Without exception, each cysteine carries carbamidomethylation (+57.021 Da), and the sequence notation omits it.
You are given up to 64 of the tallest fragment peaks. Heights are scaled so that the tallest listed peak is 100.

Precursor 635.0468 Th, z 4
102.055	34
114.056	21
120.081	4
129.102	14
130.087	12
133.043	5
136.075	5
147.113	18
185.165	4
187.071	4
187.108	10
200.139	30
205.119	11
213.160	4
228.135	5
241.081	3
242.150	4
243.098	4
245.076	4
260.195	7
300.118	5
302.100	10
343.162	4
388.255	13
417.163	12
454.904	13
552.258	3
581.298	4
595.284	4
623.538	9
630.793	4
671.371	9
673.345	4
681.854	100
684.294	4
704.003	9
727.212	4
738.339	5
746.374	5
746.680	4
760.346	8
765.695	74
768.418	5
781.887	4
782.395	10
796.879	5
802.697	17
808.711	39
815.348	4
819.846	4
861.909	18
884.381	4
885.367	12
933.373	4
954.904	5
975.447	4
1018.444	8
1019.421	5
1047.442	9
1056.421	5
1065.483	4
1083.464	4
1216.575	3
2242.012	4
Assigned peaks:
147.113 → y1
260.195 → y2
388.255 → y4
671.371 → y7
768.418 → y8
681.854 → y13^2
454.904 → y13^3
746.374 → y14^2
781.887 → y15^2
861.909 → y16^2
746.680 → y20^3
765.695 → y21^3
808.711 → y22^3
114.056 → b1
243.098 → b2
300.118 → b3
815.348 → b7
885.367 → b15^2
129.102 → y1-H2O
130.087 → y1-NH3
673.345 → y13-NH3^2
630.793 → prec-NH3^4
187.071 → int EG
242.150 → int GAL
245.076 → int DE
595.284 → int PPRDE
102.055 → imm E
133.043 → imm C(cam)
Candidate peptides:
#1 (+42.01)-AEGERTECAEPPRDEPPADGALK (99%)
Modified residues: acetylation on the N-terminus | Calculated mass: 2536.1500 Da | Share of listed intensity explained: 65% | Bonds covered: 12 of 22 | From protein: Serine/threonine-protein phosphatase 5 (PPP5C, P53041) | Location: 4-26 | Observed mass: 2536.158 Da

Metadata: This sample is of Homo sapiens origin. Sample details: material: colorectal tissue, microdissected cells (FFPE); clinical group: cancer. How were the ions fragmented? By HCD.